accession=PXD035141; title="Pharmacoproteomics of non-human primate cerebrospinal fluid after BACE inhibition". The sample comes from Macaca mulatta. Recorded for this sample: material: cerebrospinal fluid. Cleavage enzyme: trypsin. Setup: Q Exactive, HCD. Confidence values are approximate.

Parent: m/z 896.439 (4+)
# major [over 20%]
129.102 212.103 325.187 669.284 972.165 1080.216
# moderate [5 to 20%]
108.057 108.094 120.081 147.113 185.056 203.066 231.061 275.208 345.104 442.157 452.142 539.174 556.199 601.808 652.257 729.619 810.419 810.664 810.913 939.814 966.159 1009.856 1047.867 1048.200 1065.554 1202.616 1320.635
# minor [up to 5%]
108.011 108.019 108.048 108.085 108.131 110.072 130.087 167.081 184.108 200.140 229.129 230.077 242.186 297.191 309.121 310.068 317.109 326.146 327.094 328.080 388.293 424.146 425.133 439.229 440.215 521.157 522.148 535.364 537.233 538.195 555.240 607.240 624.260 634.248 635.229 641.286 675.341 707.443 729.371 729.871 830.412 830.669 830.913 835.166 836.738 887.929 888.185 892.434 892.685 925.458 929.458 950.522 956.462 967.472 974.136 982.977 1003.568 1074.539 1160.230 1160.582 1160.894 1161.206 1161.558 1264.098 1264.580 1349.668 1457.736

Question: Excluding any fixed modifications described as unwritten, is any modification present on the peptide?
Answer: Yes. Modification list: carbamidomethylation on C18.

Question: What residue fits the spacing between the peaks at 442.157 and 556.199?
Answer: It works out to 114.042, which fits asparagine (N) (residue mass 114.043).

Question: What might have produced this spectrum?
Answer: DDNPNLPPLVRPEVDVMC(cam)TAFHDNEATFLKK
Estimated probability: 99%

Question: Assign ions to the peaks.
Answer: 147.113 is y1, 275.208 is y2, 388.293 is y3, 535.364 is y4, 707.443 is y6, 950.522 is y8, 1065.554 is y9, 1202.616 is y10, 601.808 is y10++, 1349.668 is y11, 675.341 is y11++, 956.462 is y16++, 836.738 is y21+++, 939.814 is y24+++, 972.165 is y25+++, 1009.856 is y26+++, 1047.867 is y27+++, 1080.216 is y28+++, 810.419 is y28++++, 231.061 is b2, 345.104 is b3, 442.157 is b4, 556.199 is b5, 669.284 is b6, 1457.736 is b13, 729.371 is b13++, 129.102 is y1-H2O, 130.087 is y1-NH3, 327.094 is b3-H2O, 328.080 is b3-NH3, 424.146 is b4-H2O, 425.133 is b4-NH3, 538.195 is b5-H2O, 539.174 is b5-NH3, 652.257 is b6-NH3, 203.066 is a2, 317.109 is a3, 641.286 is a6, 184.108 is NP-CO internal, 212.103 is NP internal, 230.077 is DN internal, 242.186 is LK internal, 325.187 is PNL internal, 326.146 is NPN internal, 439.229 is NPNL internal, 110.072 is immonium H, 120.081 is immonium F, 729.871 is b13++ iso1, 810.664 is y28++++ iso1, 810.913 is y28++++ iso2, 1048.200 is y27+++ iso1